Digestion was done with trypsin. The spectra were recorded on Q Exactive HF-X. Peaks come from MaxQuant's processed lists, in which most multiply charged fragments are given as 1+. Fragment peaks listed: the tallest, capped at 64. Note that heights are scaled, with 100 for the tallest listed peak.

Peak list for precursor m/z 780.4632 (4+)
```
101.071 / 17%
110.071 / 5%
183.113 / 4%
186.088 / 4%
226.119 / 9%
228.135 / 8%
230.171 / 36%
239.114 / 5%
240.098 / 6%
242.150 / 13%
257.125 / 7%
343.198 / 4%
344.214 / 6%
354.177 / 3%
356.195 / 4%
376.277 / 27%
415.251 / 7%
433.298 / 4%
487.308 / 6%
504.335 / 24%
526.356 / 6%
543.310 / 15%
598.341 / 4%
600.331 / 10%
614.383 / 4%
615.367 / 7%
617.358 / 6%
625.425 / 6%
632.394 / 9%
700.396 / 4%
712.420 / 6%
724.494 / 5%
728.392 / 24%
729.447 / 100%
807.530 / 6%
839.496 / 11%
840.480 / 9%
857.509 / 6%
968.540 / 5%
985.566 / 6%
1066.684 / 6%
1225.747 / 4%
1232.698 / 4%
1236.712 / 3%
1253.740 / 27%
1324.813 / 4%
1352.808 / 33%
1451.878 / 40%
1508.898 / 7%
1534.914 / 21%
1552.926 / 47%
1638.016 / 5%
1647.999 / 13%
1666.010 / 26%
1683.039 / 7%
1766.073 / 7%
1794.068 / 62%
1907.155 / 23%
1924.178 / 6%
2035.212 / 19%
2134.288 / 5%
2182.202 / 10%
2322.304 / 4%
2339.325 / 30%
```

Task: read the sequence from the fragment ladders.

At charge 4+, a precursor m/z of 780.4632 gives a neutral mass of 3117.824 Da.

The y ions, taken from the C-terminus, build up from water plus a proton (19.018):
y1 376.277: +357.259 = K(+229.16)
y2 504.335: +128.058 = Q
y3 632.394: +128.059 = Q
y4 729.447: +97.053 = P
y5 857.509: +128.062 = Q
y6 985.566: +128.057 = Q
What remains between the final y ion and the whole peptide (MH+)? 2133.26 = a gap that this step does not resolve

b series from the N-terminal end, starting value H+ (1.007):
b1 344.214: +343.207 = N with the terminal +229.16
b2 415.251: +71.037 = A
b3 543.310: +128.059 = Q
b4 600.331: +57.021 = G
b5 728.392: +128.061 = Q
b? 1253.740: +525.348 = a gap that this step does not resolve
b? 1352.808: +99.068 = V
b? 1451.878: +99.070 = V
b? 1552.926: +101.048 = T
b? 1666.010: +113.084 = L/I
b? 1794.068: +128.058 = Q
b? 1907.155: +113.087 = L/I
b? 2035.212: +128.057 = Q
b? 2134.288: +99.076 = V

Putting the steps together: [+229.1629]-NAQGQ[gap 525.348]VVTLQLQVQQPQQK[+229.1629]. This is not a full sequence. L = Leu or Ile.

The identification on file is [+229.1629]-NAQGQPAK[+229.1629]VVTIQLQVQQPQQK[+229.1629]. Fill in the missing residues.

525.348 Da is PAK[+229.1629], whose residues add up to 525.348.
Its calculated mass is 3117.823 Da, and the precursor gives 3117.824.

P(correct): 99%
Peak labels: 101.071 (Q immonium), 186.088 (QG internal), 226.119 (QP internal), 228.135 (QV internal), 230.171 (tag ion), 242.150 (IQ internal), 257.125 (QQ internal), 343.198 (TIQ internal), 344.214 (b1), 354.177 (QQP internal), 356.195 (QVQ internal), 376.277 (y1), 415.251 (b2), 487.308 (y2-NH3), 504.335 (y2), 526.356 (PAK[+229.1629] internal), 543.310 (b3), 598.341 (y8-NH3 2+), 600.331 (b4), 614.383 (y3-H2O), 615.367 (y3-NH3), 625.425 (PAK[+229.1629]V internal), 632.394 (y3), 700.396 (a5), 712.420 (y4-NH3), 724.494 (PAK[+229.1629]VV internal), 728.392 (b5), 729.447 (y4), 840.480 (y5-NH3), 857.509 (y5), 968.540 (y6-NH3), 985.566 (y6), 1225.747 (a8), 1236.712 (b8-NH3), 1253.740 (b8), 1324.813 (a9), 1352.808 (b9), 1451.878 (b10), 1534.914 (b11-H2O), 1552.926 (b11), 1638.016 (a12), 1647.999 (b12-H2O), 1666.010 (b12), 1766.073 (a13), 1794.068 (b13), 1907.155 (b14), 2035.212 (b15), 2134.288 (b16)